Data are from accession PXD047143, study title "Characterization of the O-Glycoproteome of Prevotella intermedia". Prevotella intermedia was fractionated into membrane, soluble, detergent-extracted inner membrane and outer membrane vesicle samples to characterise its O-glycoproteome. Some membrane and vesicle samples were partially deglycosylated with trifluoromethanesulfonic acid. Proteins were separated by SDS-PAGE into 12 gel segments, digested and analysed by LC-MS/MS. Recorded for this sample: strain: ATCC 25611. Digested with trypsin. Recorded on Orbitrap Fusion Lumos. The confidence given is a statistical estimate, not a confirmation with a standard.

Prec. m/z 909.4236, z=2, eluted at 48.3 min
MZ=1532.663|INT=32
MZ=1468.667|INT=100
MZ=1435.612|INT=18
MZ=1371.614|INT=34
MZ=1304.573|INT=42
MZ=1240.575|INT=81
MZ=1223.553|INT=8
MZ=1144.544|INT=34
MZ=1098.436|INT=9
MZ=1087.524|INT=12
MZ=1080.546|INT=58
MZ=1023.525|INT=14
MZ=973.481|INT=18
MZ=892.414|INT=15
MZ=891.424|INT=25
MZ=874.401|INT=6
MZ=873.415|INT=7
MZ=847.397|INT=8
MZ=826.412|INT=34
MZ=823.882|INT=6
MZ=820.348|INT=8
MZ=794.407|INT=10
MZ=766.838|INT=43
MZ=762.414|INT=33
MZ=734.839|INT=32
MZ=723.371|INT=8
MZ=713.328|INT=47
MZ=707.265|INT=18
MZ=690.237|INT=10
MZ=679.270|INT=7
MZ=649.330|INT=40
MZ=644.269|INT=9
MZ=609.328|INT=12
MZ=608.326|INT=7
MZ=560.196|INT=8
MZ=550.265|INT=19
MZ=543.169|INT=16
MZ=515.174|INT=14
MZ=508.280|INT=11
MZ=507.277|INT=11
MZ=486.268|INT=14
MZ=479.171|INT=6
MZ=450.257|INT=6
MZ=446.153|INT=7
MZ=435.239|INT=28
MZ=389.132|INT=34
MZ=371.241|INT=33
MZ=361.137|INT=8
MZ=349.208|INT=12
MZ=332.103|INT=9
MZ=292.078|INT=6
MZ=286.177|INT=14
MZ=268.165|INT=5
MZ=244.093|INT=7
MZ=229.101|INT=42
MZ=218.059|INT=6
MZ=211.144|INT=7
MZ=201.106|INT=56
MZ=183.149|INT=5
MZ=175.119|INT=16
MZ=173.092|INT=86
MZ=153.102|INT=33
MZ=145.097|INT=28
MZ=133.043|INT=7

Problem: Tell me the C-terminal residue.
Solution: R, that is, arginine.

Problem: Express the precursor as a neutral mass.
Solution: Computed: 1816.833 Da. Method: (m/z − 1.00728) × 2.

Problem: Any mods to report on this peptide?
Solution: Yes, namely carbamidomethylation on C6 and oxidation on M14.

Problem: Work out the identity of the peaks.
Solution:
  175.119 y(1) +R
  435.239 y(3) +LM(ox)
  550.265 y(4) +D
  713.328 y(5) +Y
  826.412 y(6) +I
  973.481 y(7) +F
  1087.524 y(8) +N
  1144.544 y(9) +G
  1304.573 y(10) +C(cam)
  1435.612 y(11) +M
  1532.663 y(12) +P
  766.838 y(12) 2+
  173.092 b(2) +TA
  286.177 b(3) +L
  371.241 y(3)-CH4SO
  486.268 y(4)-CH4SO
  649.330 y(5)-CH4SO
  762.414 y(6)-CH4SO
  1023.525 y(8)-CH4SO
  1080.546 y(9)-CH4SO
  1240.575 y(10)-CH4SO
  1371.614 y(11)-CH4SO
  1468.667 y(12)-CH4SO
  734.839 y(12)-CH4SO 2+
  268.165 b(3)-H2O
  145.097 a(2)
  332.103 internal-C(cam)GN
  389.132 internal-PMC(cam)
  446.153 internal-PMC(cam)G
  479.171 internal-C(cam)GNF
  560.196 internal-PMC(cam)GN
  707.265 internal-PMC(cam)GNF
  133.043 imm C(cam)

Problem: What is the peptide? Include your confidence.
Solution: TALPMC(cam)GNFIYDLM(ox)R, 0.99

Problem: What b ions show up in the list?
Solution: b2 and b3.

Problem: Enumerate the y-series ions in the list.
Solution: y1, y3, y4, y5, y6, y7, y8, y9, y10, y11 and y12.